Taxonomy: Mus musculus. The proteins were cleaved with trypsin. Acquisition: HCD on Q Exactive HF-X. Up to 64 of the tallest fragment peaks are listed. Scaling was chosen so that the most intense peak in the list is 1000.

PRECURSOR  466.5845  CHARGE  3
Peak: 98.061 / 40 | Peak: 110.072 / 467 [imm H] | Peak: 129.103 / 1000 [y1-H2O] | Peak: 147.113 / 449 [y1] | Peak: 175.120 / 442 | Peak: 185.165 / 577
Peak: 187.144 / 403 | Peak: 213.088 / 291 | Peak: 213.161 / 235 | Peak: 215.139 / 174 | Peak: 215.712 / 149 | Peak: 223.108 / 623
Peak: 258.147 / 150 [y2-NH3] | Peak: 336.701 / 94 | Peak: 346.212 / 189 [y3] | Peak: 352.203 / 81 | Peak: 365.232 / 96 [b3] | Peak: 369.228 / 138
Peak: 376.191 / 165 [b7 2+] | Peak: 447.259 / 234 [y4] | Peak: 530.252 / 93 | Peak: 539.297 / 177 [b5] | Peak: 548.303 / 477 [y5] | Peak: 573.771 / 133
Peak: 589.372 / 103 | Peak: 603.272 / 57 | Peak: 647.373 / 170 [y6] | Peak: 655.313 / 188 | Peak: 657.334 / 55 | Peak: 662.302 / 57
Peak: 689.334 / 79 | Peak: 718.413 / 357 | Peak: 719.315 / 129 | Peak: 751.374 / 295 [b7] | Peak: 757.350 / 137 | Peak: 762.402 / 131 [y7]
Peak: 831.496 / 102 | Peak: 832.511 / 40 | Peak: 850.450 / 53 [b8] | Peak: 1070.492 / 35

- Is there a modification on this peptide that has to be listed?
  Nope.

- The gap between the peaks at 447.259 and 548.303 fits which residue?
  The spacing of 101.044 matches threonine (T), whose residue mass is 101.048.

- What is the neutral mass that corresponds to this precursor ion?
  Take the m/z, subtract 1.00728, multiply what remains by 3, and you get 1396.732 Da.

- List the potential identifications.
  1. KHVSSPDVTTAQK (confidence 0.99)

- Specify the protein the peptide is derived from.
  Tyrosyl-DNA phosphodiesterase 1 (Tdp1, Q8BJ37), residues 115 to 127.

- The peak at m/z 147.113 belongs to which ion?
  For m/z 147.113, the assignment is y1: the last residue (K), charge 1+.

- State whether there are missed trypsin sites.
  1, after K1.